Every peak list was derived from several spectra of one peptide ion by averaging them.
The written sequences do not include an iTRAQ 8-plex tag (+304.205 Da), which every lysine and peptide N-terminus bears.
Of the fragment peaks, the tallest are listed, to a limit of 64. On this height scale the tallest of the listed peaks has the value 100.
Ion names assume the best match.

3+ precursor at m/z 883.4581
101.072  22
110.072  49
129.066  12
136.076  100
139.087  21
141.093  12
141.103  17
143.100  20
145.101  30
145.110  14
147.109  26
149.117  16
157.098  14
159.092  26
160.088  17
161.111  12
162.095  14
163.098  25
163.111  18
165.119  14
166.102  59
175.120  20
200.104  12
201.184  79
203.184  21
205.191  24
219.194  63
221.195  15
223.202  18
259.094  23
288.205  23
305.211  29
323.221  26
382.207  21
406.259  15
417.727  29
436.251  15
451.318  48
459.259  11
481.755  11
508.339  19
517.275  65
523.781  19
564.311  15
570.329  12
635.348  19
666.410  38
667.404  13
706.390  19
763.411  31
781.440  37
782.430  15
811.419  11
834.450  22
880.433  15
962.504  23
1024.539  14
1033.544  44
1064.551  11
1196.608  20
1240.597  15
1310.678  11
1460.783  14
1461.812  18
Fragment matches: y1 = 451.318; y2 = 508.339; y4 = 666.410; y5 = 781.440; y7 = 1024.539; y9 = 1240.597; b1 = 436.251; b2 = 564.311; b3 = 635.348; b4 = 706.390; b5 = 763.411; b6 = 834.450; b7 = 962.504; b8 = 1033.544; b9 = 1196.608; int. AAG = 200.104; Q immonium = 101.072; Y immonium = 136.076; W immonium = 159.092; intact tag = 305.211; y4 13C = 667.404; y5 13C = 782.430
Peptide: MQAAGAQAYLVN(+0.98)TGWN(+0.98)GTGK, firm, 99%
Modifications: deamidation on N12 and deamidation on N16; Formula: C102[13C]14H182N30[15N]2O36S; Bonds covered: 15 of 19

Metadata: The sample derives from Escherichia coli. MS/MS fragmentation: HCD.